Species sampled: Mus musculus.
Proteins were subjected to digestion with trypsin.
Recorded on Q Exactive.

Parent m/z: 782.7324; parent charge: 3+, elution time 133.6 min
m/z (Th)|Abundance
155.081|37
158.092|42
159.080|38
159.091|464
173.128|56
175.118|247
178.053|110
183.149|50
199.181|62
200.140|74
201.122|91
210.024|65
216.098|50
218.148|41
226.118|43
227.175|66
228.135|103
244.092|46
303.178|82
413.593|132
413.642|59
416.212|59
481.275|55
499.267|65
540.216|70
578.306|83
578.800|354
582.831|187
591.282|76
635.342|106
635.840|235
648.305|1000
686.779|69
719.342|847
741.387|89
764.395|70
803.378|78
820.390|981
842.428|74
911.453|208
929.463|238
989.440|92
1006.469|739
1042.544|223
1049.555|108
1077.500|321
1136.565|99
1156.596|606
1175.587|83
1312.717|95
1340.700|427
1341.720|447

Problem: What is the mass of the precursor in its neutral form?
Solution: With 1.00728 as the proton mass, (m/z − 1.00728) × 3 = 2345.175 Da.

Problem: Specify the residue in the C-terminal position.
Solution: Arginine, R.

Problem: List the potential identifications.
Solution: VNERIETSINLAWTAGSNNTR (99%)

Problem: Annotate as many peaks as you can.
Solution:
mz,ion
175.118,y1
591.282,y5
648.305,y6
719.342,y7
820.390,y8
1006.469,y9
1077.500,y10
499.267,b4
741.387,b6
842.428,b7
929.463,b8
1042.544,b9
1156.596,b10
578.800,b10++
635.342,b11++
1340.700,b12
158.092,y1-NH3
989.440,y9-NH3
911.453,b8-H2O
1312.717,a12
173.128,internal-SI-CO
200.140,internal-IN-CO
201.122,internal-SI
216.098,internal-NT
228.135,internal-IN
244.092,internal-NE
416.212,internal-TSIN
159.091,immonium W

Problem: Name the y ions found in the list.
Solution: y1, y5, y6, y7, y8, y9 and y10.

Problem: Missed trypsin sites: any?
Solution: After R4; 1 in total.

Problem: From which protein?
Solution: Non-selective voltage-gated ion channel VDAC3 (Vdac3, Q60931), residues 198 to 218.